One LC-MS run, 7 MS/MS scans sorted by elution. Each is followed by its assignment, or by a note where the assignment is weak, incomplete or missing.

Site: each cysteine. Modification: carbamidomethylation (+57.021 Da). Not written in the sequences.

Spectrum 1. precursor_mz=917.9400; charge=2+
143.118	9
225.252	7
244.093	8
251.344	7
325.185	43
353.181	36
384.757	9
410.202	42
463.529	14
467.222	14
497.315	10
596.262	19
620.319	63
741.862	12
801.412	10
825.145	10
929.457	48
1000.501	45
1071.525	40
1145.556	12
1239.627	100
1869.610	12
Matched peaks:
internal-GGE 244.09
a4 325.19
b4 353.18
b5 410.20
b6 467.22
y4 497.32
b7 596.26
y13(2+) 620.32
y16(2+) 741.86
y7 801.41
y9 929.46
y10 1000.50
y11 1071.53
y13 1239.63
Likeliest peptide: [Gln->pyro-Glu]-QAGIGGEPAAAGAGCSPRPK
Confidence in the match: 90%
Neutral mass: 1833.865 Da

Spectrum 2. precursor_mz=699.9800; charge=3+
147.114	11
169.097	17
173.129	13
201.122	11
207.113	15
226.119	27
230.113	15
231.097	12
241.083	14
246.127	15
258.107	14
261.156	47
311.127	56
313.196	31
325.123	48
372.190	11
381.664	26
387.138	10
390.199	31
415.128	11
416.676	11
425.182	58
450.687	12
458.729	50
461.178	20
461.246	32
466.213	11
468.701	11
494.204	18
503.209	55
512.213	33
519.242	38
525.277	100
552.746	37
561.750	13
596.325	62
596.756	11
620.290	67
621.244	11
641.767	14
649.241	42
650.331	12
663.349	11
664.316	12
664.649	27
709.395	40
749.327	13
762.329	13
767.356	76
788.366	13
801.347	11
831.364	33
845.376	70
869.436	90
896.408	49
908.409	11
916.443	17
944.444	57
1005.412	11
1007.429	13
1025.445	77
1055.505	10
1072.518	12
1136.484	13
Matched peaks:
y1 147.11
a2 173.13
b2 201.12
y2 261.16
y3-H2O 372.19
y3 390.20
internal-ETHG 425.18
y4 519.24
y5 620.29
y6 767.36
b7 788.37
b8 845.38
y7 896.41
b9 944.44
y8-H2O 1007.43
y8 1025.45
y9-H2O 1136.48
Likeliest peptide: LSETHGYGVQ[Deamidated]EEFTEENK
Confidence in the match: 80%
Next best: LSETHGYGVQEEFTEENK selected as M+1 (confidence 15%)
The extra dalton could be deamidation or an isotope peak.
Neutral mass: 2096.918 Da

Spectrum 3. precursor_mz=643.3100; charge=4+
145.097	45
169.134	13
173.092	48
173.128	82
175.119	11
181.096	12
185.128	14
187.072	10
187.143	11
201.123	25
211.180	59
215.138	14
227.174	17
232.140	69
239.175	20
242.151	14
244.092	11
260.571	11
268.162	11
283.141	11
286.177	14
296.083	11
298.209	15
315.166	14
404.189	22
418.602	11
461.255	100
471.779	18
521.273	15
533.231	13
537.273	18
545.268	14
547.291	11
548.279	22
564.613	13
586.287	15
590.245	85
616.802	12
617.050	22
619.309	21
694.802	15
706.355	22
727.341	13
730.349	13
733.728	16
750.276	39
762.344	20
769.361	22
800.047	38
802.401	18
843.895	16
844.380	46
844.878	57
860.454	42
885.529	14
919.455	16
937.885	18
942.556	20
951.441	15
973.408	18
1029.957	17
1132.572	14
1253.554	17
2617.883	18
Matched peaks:
a2 145.10
b2 173.09
y1 175.12
y2 232.14
internal-GEG 244.09
b3-H2O 268.16
b3 286.18
y4 404.19
y5 533.23
y6 590.25
y7 750.28
y22(3+) 800.05
b16(2+) 860.45
y17(2+) 937.89
y18(2+) 973.41
y19(2+) 1029.96
Likeliest peptide: TAILLLAHGSRDEVNETCGEGDGR
Confidence in the match: 99%
Neutral mass: 2569.211 Da

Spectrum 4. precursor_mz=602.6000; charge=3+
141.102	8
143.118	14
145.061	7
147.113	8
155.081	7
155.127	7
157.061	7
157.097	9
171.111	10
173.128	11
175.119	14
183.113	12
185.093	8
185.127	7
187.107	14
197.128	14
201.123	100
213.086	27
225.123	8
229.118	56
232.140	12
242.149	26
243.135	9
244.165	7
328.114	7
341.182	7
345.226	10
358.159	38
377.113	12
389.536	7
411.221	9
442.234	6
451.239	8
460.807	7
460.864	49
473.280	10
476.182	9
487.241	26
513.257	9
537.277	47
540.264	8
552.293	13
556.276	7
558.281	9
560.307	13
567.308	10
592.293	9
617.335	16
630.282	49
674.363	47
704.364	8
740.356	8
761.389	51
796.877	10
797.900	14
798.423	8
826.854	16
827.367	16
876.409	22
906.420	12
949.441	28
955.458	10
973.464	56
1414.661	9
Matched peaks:
internal-GL-CO 143.12
internal-SG 145.06
internal-GL 171.11
y1 175.12
internal-DP-CO 185.09
a2 201.12
internal-DP 213.09
internal-LE-H2O 225.12
b2 229.12
internal-LE 243.14
internal-DPD 328.11
y3 345.23
b3 358.16
internal-TCD 377.11
y4 473.28
internal-VTCD 476.18
y10(2+) 487.24
b5-H2O 540.26
b5 558.28
y5 560.31
y6 617.34
y7 674.36
y8 761.39
y9 876.41
y10-H2O 955.46
y10 973.46
Likeliest peptide: DLEVTCDPDSGGSQGLR
Confidence in the match: 90%
Neutral mass: 1804.778 Da

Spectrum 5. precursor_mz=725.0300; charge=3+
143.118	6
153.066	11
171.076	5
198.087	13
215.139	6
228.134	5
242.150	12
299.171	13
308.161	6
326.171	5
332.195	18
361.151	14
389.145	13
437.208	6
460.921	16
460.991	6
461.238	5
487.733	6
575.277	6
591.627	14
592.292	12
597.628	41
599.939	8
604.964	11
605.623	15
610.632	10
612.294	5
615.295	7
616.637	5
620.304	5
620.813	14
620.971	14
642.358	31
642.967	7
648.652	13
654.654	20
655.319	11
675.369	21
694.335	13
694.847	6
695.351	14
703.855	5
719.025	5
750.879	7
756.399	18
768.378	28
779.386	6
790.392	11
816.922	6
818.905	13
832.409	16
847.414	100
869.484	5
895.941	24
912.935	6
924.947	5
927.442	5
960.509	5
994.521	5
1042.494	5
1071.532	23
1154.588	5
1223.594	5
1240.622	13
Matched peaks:
b3-H2O 308.16
b3 326.17
y17(3+) 616.64
b7-H2O 620.30
y5 642.36
y12-NH3(2+) 695.35
y12(2+) 703.86
precursor-H2O(3+) 719.03
y6 756.40
y13(2+) 768.38
y14(2+) 818.91
y15(2+) 847.41
y7 869.48
y16(2+) 895.94
Likeliest peptide: [Gln->pyro-Glu]-QTLGPGTEQQGSHLNPEQLR
Confidence in the match: 90%
Neutral mass: 2172.068 Da

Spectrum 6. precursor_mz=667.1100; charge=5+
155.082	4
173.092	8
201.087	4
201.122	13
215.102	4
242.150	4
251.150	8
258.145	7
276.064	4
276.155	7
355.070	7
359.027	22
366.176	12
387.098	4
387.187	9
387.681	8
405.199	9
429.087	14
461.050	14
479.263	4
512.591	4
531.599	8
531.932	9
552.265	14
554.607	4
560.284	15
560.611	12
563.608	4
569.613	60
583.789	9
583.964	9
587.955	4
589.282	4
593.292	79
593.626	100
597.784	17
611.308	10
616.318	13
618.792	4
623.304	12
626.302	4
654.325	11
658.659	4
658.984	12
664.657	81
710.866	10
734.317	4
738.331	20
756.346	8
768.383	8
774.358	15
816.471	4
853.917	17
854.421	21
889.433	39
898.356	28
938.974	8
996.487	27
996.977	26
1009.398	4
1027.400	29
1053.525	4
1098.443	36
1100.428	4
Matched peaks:
internal-AE-CO 173.09
internal-AE 201.09
internal-VD 215.10
internal-LQ 242.15
b2 251.15
y2-H2O 258.15
internal-CD 276.06
y2 276.16
b3 366.18
y3-H2O 387.19
y3 405.20
b4 479.26
b13(3+) 512.59
b14(3+) 531.60
b14(3+) M+1 531.93
y4 552.27
b15(3+) 569.61
b16(3+) 593.29
b16(3+) M+1 593.63
b10(2+) 597.78
b5 616.32
y5 623.30
b11(2+) 654.33
b18(3+) 664.66
b12(2+) 710.87
y6 738.33
b13(2+) 768.38
b15(2+) 853.92
b15(2+) M+1 854.42
b16(2+) 889.43
y7 898.36
b17(2+) 938.97
b18(2+) 996.49
y8-H2O 1009.40
y8 1027.40
y9 1098.44
Likeliest peptide: HIDIHPENTHILDGNAVDLQAECDAFEEK selected as M+1
Confidence in the match: 55%
Next best: HIDIHPENTHILDGNAVDLQ[Deamidated]AECDAFEEK (confidence 35%)
The extra dalton could be deamidation or an isotope peak.
Neutral mass: 3330.514 Da (M+1 peak)

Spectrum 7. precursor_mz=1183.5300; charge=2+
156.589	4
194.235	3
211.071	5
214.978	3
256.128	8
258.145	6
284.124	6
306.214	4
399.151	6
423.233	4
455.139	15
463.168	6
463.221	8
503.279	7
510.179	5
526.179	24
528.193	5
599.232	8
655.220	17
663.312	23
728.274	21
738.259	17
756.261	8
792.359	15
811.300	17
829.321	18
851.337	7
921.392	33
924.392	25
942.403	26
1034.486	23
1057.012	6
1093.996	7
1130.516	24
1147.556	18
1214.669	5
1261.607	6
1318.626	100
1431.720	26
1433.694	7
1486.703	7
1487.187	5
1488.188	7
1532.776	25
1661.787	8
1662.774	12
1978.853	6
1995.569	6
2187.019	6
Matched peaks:
y2-H2O 258.15
y5 503.28
y6 663.31
y7 792.36
y8 921.39
y9 1034.49
y10 1147.56
y11 1261.61
y12 1318.63
y13 1431.72
y14 1532.78
y15 1661.79
Likeliest peptide: [Acetyl]-M[Oxidation]AEDEAETIGNLIEECGGLEK
Confidence in the match: 90%
Neutral mass: 2365.045 Da

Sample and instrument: The sample originates from Homo sapiens. The sample: strain: U2OS; material: whole cell lysate; method: SILAC (light vs heavy arginine), Q Exactive Top10 DDA. Digestion protease: trypsin. Note that fragmentation was by HCD.